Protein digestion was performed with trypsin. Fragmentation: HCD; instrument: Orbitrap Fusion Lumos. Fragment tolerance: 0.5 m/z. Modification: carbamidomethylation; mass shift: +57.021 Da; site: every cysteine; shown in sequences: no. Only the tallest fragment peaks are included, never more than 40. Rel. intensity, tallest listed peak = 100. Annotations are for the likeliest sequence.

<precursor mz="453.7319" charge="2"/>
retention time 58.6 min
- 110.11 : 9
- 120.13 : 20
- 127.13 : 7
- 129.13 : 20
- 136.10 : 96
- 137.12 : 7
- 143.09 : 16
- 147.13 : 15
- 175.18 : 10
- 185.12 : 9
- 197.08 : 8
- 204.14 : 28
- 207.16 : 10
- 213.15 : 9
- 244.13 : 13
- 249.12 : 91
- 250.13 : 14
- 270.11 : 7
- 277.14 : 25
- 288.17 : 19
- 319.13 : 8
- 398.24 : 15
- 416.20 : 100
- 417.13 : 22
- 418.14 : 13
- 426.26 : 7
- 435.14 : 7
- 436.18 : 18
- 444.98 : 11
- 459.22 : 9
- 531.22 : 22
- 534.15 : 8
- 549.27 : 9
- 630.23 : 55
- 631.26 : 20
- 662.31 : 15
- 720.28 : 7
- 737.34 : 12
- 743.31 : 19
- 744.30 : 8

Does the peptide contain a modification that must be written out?
Negative.

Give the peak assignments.
416.20 -> y4 | 249.12 -> a2 | 630.23 -> y6 | 204.14 -> y2 | 277.14 -> b2 | 531.22 -> y5 | 417.13 -> y4 iso1 | 631.26 -> y6 iso1 | 129.13 -> y1-H2O | 743.31 -> y7 | 147.13 -> y1 | 398.24 -> y4-H2O | 444.98 -> precursor-H2O 2+ | 744.30 -> y7 iso1 | 319.13 -> y3

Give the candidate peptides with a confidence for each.
YLVDPDGK - 99%

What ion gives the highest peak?
The signal at m/z 416.20 is annotated y4: the last 4 residues (PDGK), charge 1+.

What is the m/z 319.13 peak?
The peak at m/z 319.13 is assigned to y3, which represents the last 3 residues (DGK), charge 1+.

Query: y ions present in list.
y1, y2, y3, y4, y5, y6 and y7.

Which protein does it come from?
Glutathione peroxidase 7 (Gpx7, Q99LJ6), residues 146 to 153.